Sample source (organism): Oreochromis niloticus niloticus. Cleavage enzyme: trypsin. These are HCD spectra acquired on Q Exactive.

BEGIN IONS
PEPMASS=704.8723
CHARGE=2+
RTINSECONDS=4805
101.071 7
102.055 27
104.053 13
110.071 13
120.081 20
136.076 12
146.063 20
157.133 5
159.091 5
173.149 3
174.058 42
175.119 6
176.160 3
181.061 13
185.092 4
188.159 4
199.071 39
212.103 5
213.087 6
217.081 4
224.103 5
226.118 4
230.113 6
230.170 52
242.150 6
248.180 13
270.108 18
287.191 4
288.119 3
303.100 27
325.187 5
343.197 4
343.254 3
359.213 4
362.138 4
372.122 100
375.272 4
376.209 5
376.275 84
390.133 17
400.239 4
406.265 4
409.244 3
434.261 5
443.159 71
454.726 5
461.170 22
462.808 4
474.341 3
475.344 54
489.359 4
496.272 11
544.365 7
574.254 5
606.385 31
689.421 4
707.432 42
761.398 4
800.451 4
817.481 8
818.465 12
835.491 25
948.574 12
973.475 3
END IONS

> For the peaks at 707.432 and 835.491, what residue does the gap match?
Gap 128.059: glutamine (Q), residue mass 128.059.

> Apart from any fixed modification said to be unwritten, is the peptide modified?
Yes, the peptide bears acetylation on the N-terminus and a TMT 6/10/11-plex tag on K10.

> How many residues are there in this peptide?
10 residues.

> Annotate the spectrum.
  376.275 y1 +K[+229.1629]
  475.344 y2 +V
  606.385 y3 +M
  707.432 y4 +T
  835.491 y5 +Q
  948.574 y6 +I
  174.058 b1 +[+42.0106]-M
  303.100 b2 +E
  390.133 b3 +S
  461.170 b4 +A
  574.254 b5 +I
  689.421 y4-H2O
  817.481 y5-H2O
  818.465 y5-NH3
  409.244 y5-H2O++
  372.122 b3-H2O
  443.159 b4-H2O
  146.063 a1
  362.138 a3
  199.071 internal-ES-H2O
  212.103 internal-QT-H2O
  217.081 internal-ES
  230.113 internal-QT
  242.150 internal-IQ
  270.108 internal-ESA-H2O
  288.119 internal-ESA
  325.187 internal-IQT-H2O
  343.197 internal-IQT
  101.071 immonium Q
  102.055 immonium E
  104.053 immonium M
  230.170 cleaved tag

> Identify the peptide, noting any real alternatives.
[+42.0106]-MESAIQTMVK[+229.1629] [99%]

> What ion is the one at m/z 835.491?
It is y5 at m/z 835.491: the last 5 residues (QTMVK), charge 1+.

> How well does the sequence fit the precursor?
The expected m/z is 704.8725, making the error -0.3 ppm.